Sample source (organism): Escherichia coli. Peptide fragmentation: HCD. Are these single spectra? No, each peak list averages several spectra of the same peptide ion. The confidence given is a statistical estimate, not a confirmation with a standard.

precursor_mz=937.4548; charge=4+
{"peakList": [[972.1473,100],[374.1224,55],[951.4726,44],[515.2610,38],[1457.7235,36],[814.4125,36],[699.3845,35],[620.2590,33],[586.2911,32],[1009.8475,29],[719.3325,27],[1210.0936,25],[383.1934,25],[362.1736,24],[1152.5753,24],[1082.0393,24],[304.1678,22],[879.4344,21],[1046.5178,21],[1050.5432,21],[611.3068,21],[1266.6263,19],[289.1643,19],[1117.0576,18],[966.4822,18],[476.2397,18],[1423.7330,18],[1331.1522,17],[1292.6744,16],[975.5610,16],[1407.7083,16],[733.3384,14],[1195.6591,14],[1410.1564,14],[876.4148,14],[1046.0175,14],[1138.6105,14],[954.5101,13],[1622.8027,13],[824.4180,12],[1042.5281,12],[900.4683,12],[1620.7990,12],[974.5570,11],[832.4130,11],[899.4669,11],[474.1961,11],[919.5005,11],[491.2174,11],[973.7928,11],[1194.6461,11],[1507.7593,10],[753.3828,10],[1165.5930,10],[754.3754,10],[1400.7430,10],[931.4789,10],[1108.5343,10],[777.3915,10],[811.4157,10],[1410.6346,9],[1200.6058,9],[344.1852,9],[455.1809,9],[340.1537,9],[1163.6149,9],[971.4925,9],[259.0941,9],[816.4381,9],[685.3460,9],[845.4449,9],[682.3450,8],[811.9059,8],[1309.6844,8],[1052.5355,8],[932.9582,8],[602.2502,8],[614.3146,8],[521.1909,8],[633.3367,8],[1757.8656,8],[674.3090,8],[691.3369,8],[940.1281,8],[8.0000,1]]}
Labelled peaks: y2 289.1643 | b3 362.1736 | int DEE 374.1224 | int PGVE 383.1934 | y8 2+ 476.2397 | b4 491.2174 | y4 515.2610 | y5 586.2911 | b5-H2O 602.2502 | int PGVELD 611.3068 | b5 620.2590 | a6 691.3369 | y6 699.3845 | b6 719.3325 | y7 814.4125 | b7 832.4130 | parent-H2O 4+ 932.9582 | y25 3+ 940.1281 | y8 951.4726 | y17 2+ 1046.5178 | y9 1050.5432 | y18 2+ 1082.0393 | y19-H2O 2+ 1108.5343 | y10 1163.6149 | y32 3+ 1200.6058 | y11 1292.6744 | b12-H2O 1309.6844 | y12 1407.7083
Match: FVDEEVLPGVELDAAAFWHN[Deamidated]VDEIVHDLAPENR [confident]
PTMs: deamidation on N20; Residues the ladder does not order: V2-D3, G9-A15, F17-V21, P30-E31, N32-R33